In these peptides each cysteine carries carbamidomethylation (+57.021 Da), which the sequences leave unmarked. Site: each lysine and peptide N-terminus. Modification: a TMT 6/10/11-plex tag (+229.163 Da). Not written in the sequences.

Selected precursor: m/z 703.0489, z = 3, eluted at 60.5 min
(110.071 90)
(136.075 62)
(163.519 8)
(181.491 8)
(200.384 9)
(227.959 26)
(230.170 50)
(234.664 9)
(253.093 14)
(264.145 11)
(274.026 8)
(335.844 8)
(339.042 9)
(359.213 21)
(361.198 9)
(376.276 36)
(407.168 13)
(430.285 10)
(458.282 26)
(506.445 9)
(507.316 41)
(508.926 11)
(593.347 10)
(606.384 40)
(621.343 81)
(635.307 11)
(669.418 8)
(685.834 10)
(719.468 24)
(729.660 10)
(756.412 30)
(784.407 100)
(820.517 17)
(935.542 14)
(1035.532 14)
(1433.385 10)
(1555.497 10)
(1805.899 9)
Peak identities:
376.276: y1+ +K
507.316: y2+ +M
606.384: y3+ +V
719.468: y4+ +I
820.517: y5+ +T
935.542: y6+ +D
359.213: b1+ +E
458.282: b2+ +V
621.343: b3+ +Y
784.407: b4+ +Y
1035.532: b7+ +PPG
635.307: b9-H2O++
685.834: b10-H2O++
430.285: a2+
593.347: a3+
756.412: a4+
253.093: int HD
407.168: int PGHD
110.071: immonium H
136.075: immonium Y
230.170: intact tag
Peptide call: EVYYPPGHDTIVMK
Confidence: 99%
PTMs: only the fixed ones
Chemical formula: C92[13C]8H153N19[15N]2O26S
Monoisotopic mass: 2106.1225 Da
Share of listed intensity explained: 81%
Bond coverage: 11 of 13
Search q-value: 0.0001
Observed mass: 2106.125 Da
Order not shown by the fragments: P5-G7

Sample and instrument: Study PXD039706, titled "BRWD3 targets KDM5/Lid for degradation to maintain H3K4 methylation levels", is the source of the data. Source species: Drosophila melanogaster. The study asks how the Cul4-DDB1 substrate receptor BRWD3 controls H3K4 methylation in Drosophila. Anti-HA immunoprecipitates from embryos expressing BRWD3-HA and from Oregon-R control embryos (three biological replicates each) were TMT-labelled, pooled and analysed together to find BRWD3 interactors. Conditions of this sample: material: embryos; time: 18-24 h after egg laying; extract: anti-HA immunoprecipitation; mixed conditions: BRWD3-HA IP and Oregon-R control IP, 3 replicates each. Enzyme: trypsin. Data were collected with HCD fragmentation on Orbitrap Fusion.